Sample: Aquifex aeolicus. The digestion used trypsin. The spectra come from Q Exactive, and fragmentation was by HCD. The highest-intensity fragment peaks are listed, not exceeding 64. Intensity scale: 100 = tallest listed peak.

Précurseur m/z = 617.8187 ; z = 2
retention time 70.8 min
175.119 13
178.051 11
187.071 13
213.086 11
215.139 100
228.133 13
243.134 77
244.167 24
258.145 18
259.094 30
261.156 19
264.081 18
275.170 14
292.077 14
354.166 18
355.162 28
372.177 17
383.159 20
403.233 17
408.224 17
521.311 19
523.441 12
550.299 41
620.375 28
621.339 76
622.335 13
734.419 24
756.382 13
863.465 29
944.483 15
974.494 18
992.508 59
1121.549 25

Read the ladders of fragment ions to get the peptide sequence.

Converting the precursor at m/z 617.8187 (2+) to neutral mass gives 1233.623 Da.

Stepping through the y ions from the C-terminus, beginning from water plus a proton (19.018):
y2 275.170: +256.152 = possibly K + Q (order not shown)
y3 403.233: +128.063 = Q
y4 550.299: +147.066 = F
y5 621.339: +71.040 = A
y6 734.419: +113.080 = L/I
y7 863.465: +129.046 = E
y8 992.508: +129.043 = E
y9 1121.549: +129.041 = E
The whole peptide (MH+) lies 113.08 above the last y ion, matching L/I

Starting from a proton (1.007), the b series reads from the N-terminus:
b2 243.134: +242.127 = possibly E + L/I, or K + N (order not shown)
b3 372.177: +129.043 = E

That gives LEEELAFQ[256.152]; these steps do not settle the rest. L = Leu or Ile.

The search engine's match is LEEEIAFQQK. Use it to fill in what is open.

The gap of 256.152 is QK, calculated 256.154.
Calculated mass 1233.624 Da; observed 1233.623 Da.

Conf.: very strong, 99%
Ions assigned: {"a2+": 215.139, "b2+": 243.134, "y5+": 621.339, "y8+": 992.508, "y4+": 550.299, "int EE": 259.094, "y7+": 863.465, "y9+": 1121.549, "y6+": 734.419, "y2-NH3+": 258.145, "y8-H2O+": 974.494, "b3-H2O+": 354.166, "b3+": 372.177, "y3+": 403.233, "y2+": 275.170}